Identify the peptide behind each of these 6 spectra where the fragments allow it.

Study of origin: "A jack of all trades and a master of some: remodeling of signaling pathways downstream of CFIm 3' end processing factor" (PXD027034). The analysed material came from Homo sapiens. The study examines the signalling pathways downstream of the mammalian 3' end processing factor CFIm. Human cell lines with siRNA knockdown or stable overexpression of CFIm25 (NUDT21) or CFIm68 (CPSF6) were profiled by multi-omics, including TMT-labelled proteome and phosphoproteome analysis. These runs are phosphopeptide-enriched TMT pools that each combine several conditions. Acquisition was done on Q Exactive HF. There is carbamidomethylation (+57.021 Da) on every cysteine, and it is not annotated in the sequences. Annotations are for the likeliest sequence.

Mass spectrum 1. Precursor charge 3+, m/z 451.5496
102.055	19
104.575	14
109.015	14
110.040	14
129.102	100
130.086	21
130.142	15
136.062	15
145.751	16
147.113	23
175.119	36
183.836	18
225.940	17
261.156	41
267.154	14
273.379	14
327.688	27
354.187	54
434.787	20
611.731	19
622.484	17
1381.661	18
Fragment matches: nothing assigned
Likeliest peptide: not identified

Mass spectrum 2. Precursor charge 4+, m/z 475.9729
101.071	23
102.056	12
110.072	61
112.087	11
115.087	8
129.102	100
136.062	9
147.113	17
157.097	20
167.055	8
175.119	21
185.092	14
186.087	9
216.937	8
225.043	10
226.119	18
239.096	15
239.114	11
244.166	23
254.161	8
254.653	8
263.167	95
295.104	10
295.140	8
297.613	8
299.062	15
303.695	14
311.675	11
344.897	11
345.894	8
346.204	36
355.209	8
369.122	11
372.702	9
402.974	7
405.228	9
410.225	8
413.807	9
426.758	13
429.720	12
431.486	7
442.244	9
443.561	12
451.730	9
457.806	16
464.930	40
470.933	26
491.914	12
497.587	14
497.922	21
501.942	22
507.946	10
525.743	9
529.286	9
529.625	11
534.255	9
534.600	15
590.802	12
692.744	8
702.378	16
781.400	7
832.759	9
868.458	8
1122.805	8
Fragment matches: nothing assigned
Likeliest peptide: no peptide assigned

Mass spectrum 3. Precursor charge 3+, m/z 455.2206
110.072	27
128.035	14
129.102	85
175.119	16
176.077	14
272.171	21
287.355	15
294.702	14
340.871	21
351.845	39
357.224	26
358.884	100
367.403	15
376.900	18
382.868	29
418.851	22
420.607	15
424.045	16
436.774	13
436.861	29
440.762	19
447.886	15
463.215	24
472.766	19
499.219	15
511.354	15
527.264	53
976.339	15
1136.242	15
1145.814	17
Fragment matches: nothing assigned
Likeliest peptide: not identified

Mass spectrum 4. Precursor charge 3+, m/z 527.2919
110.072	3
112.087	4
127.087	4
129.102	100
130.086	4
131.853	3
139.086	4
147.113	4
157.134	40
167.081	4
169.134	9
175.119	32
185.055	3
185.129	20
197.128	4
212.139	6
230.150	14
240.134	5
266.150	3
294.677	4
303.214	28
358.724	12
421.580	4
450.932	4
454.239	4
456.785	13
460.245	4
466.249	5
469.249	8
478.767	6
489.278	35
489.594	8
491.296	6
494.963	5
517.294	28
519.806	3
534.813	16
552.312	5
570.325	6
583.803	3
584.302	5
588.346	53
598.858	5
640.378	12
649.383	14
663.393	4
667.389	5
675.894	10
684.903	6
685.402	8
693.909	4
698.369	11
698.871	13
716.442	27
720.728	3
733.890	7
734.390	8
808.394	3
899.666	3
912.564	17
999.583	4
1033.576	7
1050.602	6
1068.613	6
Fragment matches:
175.12: y1 +R
303.21: y2 +K
489.28: y4 +GE
588.35: y5 +V
294.68: y5++
716.44: y6 +K
358.72: y6++
912.56: y8 +PV
456.79: y8++
583.80: y10++ +SS[+79.9663]
698.37: y12++ +TK
733.89: y13++ +A
489.59: y13+++
185.13: b2 +LA
491.30: y9-H3PO4++
1068.61: y10-H3PO4
534.81: y10-H3PO4++
598.86: y11-H3PO4++
649.38: y12-H3PO4++
684.90: y13-H3PO4++
570.33: b6-H3PO4
157.13: a2
169.13: internal PV-CO
197.13: internal PV
212.14: internal TK-H2O
230.15: internal TK
112.09: imm R-NH3
685.40: y13-H3PO4++ isotope
698.87: y12++ isotope
734.39: y13++ isotope
Likeliest peptide: LATKSS[+79.9663]PVKVGEKR
Certainty: 90%
Also possible: LATKS[+79.9663]SPVKVGEKR 5%
The doubt is over which residue is modified.
Backbone bonds with an ion: 9 of 13

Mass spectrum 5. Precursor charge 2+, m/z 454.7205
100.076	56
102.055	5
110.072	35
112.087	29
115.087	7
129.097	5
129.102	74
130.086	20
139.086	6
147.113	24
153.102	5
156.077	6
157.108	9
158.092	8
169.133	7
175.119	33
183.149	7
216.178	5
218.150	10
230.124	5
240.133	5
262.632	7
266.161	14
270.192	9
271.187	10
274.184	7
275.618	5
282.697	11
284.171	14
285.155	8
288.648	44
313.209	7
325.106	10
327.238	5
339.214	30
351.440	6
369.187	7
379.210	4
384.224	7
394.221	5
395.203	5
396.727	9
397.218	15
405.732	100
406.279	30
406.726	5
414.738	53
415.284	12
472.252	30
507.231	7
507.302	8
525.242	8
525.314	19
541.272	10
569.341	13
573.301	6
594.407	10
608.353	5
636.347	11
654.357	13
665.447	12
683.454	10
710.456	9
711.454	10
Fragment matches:
175.12: y1 +R
472.25: y4 +PAE
270.19: b2 +RL
157.11: y1-H2O
158.09: y1-NH3
541.27: y5-H3PO4
654.36: y6-H3PO4
339.21: b3-H3PO4
507.30: b5-H3PO4
636.35: b6-H3PO4
405.73: p-H3PO4++
102.06: imm E
112.09: imm R-NH3
Likeliest peptide: RLS[+79.9663]PAER
Certainty: 99%
Backbone bonds with an ion: 3 of 6

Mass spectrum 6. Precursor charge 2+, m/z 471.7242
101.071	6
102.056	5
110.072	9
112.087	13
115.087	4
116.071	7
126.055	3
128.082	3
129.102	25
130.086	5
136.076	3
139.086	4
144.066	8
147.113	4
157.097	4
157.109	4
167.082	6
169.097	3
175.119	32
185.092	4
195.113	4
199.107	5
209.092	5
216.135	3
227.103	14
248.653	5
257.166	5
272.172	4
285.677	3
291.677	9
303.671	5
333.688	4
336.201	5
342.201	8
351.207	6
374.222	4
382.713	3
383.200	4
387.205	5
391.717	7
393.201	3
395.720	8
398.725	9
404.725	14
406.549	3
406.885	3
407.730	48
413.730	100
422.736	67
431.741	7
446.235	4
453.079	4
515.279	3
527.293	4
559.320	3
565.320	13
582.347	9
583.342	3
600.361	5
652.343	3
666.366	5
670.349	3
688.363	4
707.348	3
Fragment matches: nothing assigned
Likeliest peptide: no reliable match